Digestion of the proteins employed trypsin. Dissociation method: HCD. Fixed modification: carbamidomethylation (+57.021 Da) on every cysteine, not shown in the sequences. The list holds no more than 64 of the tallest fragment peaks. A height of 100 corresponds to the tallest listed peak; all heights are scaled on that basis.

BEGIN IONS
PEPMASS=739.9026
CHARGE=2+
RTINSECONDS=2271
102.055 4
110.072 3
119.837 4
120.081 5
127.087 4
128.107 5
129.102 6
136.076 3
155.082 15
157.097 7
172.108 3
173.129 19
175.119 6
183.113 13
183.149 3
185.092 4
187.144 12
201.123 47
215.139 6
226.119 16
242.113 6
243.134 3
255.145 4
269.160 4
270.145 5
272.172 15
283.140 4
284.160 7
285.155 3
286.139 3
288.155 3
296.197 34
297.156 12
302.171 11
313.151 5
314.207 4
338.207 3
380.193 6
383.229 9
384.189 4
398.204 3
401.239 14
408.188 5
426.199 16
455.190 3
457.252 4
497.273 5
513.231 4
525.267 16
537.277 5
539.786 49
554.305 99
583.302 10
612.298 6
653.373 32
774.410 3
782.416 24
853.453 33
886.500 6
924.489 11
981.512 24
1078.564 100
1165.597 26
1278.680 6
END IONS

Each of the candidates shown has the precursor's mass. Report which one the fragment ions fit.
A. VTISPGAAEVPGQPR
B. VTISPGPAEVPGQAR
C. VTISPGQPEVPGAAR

Candidate A, VTISPGAAEVPGQPR.

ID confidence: firm
Matched peaks:
m/z 102.055: imm. E
m/z 127.087: internal PG-28
m/z 155.082: internal PG
m/z 157.097: internal SP-28
m/z 173.129: a(2)
m/z 175.119: y(1)
m/z 183.113: b(2)-18
m/z 185.092: internal SP
m/z 187.144: internal TI-28
m/z 201.123: b(2)
m/z 215.139: internal TI
m/z 226.119: internal QP
m/z 242.113: internal SPG
m/z 255.145: y(2)-17
m/z 272.172: y(2)
m/z 283.140: internal PGQ
m/z 284.160: internal TIS-18
m/z 296.197: b(3)-18
m/z 297.156: internal PGAA
m/z 302.171: internal TIS
m/z 313.151: internal SPGA
m/z 314.207: b(3)
m/z 380.193: internal PGQP
m/z 383.229: b(4)-18
m/z 401.239: b(4)
m/z 426.199: internal PGAAE
m/z 457.252: y(4)
m/z 525.267: internal PGAAEV
m/z 537.277: y(5)-17
m/z 539.786: y(11)^2
m/z 554.305: y(5)
m/z 583.302: y(12)^2
m/z 653.373: y(6)
m/z 782.416: y(7)
m/z 853.453: y(8)
m/z 924.489: y(9)
m/z 981.512: y(10)
m/z 1078.564: y(11)
m/z 1165.597: y(12)
m/z 1278.680: y(13)